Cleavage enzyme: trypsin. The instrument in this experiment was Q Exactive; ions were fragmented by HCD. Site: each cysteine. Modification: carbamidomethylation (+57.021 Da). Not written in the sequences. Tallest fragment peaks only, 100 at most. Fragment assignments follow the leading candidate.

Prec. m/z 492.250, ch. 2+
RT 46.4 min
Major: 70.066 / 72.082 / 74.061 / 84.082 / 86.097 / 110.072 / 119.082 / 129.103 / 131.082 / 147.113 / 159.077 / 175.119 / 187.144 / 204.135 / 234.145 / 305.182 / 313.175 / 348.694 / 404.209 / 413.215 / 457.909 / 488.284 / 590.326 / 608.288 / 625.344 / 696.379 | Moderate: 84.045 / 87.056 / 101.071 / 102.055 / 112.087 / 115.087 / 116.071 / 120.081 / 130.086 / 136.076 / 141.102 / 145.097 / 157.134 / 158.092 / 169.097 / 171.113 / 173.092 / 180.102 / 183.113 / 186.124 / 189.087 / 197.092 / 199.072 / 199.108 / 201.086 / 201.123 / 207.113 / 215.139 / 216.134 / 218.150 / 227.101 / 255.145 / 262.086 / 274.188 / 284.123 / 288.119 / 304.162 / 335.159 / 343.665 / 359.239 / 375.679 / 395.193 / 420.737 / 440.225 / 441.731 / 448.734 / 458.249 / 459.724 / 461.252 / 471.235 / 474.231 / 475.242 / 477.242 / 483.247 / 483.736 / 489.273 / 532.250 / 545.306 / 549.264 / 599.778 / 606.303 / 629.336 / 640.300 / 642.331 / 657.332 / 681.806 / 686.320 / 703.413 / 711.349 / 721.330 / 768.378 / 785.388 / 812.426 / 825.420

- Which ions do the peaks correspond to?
  y_1 +R (175.119), y_3 +LA (359.239), y_4 +E (488.284), y_5 +H (625.344), y_5++ (313.175), y_6 +A (696.379), y_6++ (348.694), y_7 +E (825.420), y_7++ (413.215), y_8++ +A (448.734), b_2 +SA (159.077), b_3 +E (288.119), y_1-NH3 (158.092), y_7-H2O++ (404.209), y_8-NH3++ (440.225), a_2 (131.082), parent-H2O++ (483.247), parent-NH3++ (483.736), imm(E-H2O) (84.045), imm(L/I) (86.097), imm(E) (102.055), imm(H) (110.072), imm(R-NH3) (112.087)

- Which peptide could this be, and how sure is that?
  SAEAHELAR (secure)

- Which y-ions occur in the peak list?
  y1, y3, y4, y5, y6, y7 and y8.

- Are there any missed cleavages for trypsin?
  Zero missed sites.